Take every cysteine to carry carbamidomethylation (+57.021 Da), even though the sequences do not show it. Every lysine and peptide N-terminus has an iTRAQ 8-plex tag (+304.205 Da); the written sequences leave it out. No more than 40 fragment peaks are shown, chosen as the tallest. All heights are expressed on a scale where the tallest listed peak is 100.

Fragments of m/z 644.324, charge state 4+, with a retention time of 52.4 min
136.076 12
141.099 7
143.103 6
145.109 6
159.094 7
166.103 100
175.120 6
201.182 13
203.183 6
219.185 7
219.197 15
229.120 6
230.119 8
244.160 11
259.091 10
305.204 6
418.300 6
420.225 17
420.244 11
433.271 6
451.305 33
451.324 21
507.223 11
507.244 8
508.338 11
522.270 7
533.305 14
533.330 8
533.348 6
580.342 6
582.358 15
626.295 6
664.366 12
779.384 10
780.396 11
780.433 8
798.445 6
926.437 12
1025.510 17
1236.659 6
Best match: DIMDM[+15.9949]VLVTQYFDTMK
How sure: likely
Other contenders: DIM[+15.9949]DMVLVTQYFDTMK - long shot
Marked peaks for the leading candidate: 451.324 [y_1] | 582.358 [y_2] | 798.445 [y_4] | 1236.659 [y_7] | 420.244 [b_1] | 533.330 [b_2] | 664.366 [b_3] | 779.384 [b_4] | 926.437 [b_5] | 1025.510 [b_6] | 780.433 [y_4-H2O] | 136.076 [imm. Y]

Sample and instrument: Derived from Arachis hypogaea. Recorded for this sample: run type: fraction series; material: shell; extract: high-pH reversed-phase peptide fraction; itraq channels: mixed treatment conditions. Digestion protease: trypsin. The measurements were made on TripleTOF 5600.